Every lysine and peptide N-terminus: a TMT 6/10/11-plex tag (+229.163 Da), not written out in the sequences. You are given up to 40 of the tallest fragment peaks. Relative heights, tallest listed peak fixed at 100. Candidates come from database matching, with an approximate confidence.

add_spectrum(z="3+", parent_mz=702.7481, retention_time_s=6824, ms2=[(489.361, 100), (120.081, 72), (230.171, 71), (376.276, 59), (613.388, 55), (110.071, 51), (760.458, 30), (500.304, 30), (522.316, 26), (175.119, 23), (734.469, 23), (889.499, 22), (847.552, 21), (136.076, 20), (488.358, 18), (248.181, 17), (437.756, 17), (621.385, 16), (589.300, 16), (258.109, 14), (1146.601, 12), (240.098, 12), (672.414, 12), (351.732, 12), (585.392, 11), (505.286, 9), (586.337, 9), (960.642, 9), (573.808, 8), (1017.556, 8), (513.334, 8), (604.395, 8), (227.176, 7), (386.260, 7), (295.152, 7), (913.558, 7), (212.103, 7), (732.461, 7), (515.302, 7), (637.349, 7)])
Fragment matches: y1+ +R 175.119, y4+ +PIH 522.316, y5+ +V 621.385, y6+ +L 734.469, y7+ +I 847.552, y8+ +I 960.642, b2+ +GV 386.260, b3+ +N 500.304, b4+ +L 613.388, b5+ +F 760.458, b6+ +E 889.499, b7+ +Q 1017.556, b8+ +E 1146.601, y2-NH3+ 295.152, y4-NH3+ 505.286, a4+ 585.392, a5+ 732.461, II internal 227.176, EQ-H2O internal 240.098, EQ internal 258.109, immonium H 110.071, immonium F 120.081, cleaved tag 230.171
Ranked matches:
* GVNLFEQEIILVPIHR (99%)
Mods: only the fixed ones
Bonds covered: 12 of 15
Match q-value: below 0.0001
Source protein: Sentrin-specific protease 2 (SENP2, Q9HC62)
Species: Homo sapiens
Precursor neutral mass: 2105.222 Da

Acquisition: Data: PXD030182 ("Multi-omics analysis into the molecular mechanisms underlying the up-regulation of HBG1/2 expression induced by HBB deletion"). Organism: Homo sapiens. Experimental condition: strain: HUDEP2; material: cells; mixed conditions: wild type and HBB knockout. Protease for the digest: trypsin. Peptides were fragmented with HCD and the spectra were recorded on LTQ Orbitrap.